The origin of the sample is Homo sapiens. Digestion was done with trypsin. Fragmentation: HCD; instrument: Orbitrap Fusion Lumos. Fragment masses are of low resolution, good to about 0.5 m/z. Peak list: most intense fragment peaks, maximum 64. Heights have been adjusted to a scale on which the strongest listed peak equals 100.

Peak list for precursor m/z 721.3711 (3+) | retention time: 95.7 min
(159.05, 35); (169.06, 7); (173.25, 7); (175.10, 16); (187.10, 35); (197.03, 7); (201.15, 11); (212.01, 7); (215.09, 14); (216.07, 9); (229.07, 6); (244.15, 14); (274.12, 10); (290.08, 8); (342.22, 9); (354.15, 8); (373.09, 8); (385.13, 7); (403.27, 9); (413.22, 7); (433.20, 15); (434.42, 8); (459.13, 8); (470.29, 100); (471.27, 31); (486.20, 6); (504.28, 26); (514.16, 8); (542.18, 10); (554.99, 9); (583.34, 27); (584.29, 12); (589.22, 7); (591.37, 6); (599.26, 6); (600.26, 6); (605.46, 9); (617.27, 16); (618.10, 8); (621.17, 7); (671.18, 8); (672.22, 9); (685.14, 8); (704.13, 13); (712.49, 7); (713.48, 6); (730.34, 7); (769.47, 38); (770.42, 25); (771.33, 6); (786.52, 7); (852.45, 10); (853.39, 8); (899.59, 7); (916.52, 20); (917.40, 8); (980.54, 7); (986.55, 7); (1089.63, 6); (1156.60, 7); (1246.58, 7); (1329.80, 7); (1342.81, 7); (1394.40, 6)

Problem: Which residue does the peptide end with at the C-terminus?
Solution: It is arginine (R).

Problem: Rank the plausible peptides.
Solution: TLW[+31.9898]AILDGTDQM[+15.9949]WLPVVR
Posterior probability: 0.90

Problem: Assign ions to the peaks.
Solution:
* 159.05 = W immonium
* 175.10 = y1
* 187.10 = a2
* 197.03 = b2-H2O
* 215.09 = b2
* 274.12 = y2
* 373.09 = y3
* 385.13 = y6(2+)
* 433.20 = b3
* 470.29 = y4
* 471.27 = y4+i
* 486.20 = b4-H2O
* 504.28 = b4
* 583.34 = y5
* 584.29 = y5+i
* 599.26 = b5-H2O
* 617.27 = b5
* 618.10 = b5+i
* 730.34 = b6
* 769.47 = y6
* 916.52 = y7
* 917.40 = y7+i
* 1246.58 = b11

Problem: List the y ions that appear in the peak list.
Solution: y1, y2, y3, y4, y5, y6 and y7.

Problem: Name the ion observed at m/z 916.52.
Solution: The ion y7 accounts for m/z 916.52: the last 7 residues (MWLPVVR), charge 1+.